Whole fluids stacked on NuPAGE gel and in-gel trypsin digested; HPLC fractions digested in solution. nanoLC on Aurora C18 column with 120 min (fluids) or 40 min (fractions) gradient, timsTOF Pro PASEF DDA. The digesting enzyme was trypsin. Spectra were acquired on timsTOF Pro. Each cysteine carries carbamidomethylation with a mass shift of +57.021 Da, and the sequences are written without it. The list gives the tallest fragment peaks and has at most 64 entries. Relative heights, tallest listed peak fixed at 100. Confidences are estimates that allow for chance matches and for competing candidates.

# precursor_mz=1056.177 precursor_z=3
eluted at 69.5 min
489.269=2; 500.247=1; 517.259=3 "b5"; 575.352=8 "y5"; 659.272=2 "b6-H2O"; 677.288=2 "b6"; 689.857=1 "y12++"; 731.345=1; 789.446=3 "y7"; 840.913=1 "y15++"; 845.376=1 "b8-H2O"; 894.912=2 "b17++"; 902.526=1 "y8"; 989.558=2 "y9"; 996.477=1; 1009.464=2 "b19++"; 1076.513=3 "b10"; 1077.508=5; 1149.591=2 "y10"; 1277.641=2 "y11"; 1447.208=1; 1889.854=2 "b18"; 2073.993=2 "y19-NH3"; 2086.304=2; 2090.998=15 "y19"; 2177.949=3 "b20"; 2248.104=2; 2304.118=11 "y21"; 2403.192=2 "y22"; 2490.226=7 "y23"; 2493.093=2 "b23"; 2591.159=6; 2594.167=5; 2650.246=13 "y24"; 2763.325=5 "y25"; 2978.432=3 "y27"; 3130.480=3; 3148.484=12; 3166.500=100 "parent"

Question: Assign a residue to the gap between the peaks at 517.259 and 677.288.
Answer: Subtraction gives 160.029, which matches the residue mass of cysteine (C) with carbamidomethylation (160.031).

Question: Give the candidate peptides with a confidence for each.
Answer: TSSQICSVGRPPSETSNTQCSIDVPAIFK
Assignment confidence: firm